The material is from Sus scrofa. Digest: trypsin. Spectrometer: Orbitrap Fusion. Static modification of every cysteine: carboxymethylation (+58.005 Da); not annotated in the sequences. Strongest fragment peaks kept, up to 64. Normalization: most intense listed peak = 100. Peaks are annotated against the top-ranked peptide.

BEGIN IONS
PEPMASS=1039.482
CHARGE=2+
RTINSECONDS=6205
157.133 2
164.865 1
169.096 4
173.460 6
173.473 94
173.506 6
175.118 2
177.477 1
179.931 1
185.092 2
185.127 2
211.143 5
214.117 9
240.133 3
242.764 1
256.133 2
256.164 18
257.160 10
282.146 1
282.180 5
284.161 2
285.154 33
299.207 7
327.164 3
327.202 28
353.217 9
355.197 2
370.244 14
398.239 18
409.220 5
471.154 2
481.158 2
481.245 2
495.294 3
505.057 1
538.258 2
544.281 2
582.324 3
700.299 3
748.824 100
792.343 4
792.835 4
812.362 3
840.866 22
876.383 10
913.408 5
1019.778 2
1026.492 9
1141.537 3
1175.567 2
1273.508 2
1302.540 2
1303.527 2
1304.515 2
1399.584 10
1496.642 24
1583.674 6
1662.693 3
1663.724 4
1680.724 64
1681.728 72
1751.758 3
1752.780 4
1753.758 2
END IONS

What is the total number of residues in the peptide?
Length: 19 residues.

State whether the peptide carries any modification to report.
No, none.

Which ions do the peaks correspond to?
| m/z | ion |
|---|---|
| 157.133 | int. AI-CO |
| 169.096 | int. AP |
| 175.118 | y(1) |
| 185.092 | int. PS |
| 185.127 | int. AI |
| 240.133 | int. AAP |
| 256.164 | b(3) |
| 282.146 | int. PSP |
| 299.207 | a(4) |
| 327.164 | int. AAPS |
| 327.202 | b(4) |
| 353.217 | int. IAAP |
| 370.244 | a(5) |
| 398.239 | b(5) |
| 409.220 | y(3) |
| 471.154 | int. PPCD |
| 495.294 | b(6) |
| 538.258 | y(4) |
| 582.324 | b(7) |
| 700.299 | y(11)++ |
| 748.824 | y(12)++ |
| 792.343 | y(13)++ |
| 812.362 | y(6) |
| 840.866 | y(14)++ |
| 876.383 | y(15)++ |
| 913.408 | y(7) |
| 1026.492 | y(8) |
| 1302.540 | y(10) |
| 1399.584 | y(11) |
| 1496.642 | y(12) |
| 1583.674 | y(13) |
| 1662.693 | y(14)-H2O |
| 1680.724 | y(14) |
| 1681.728 | y(14) 13C |
| 1751.758 | y(15) |

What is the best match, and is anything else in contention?
AAIAAPSPPCDITCLESFR (0.99)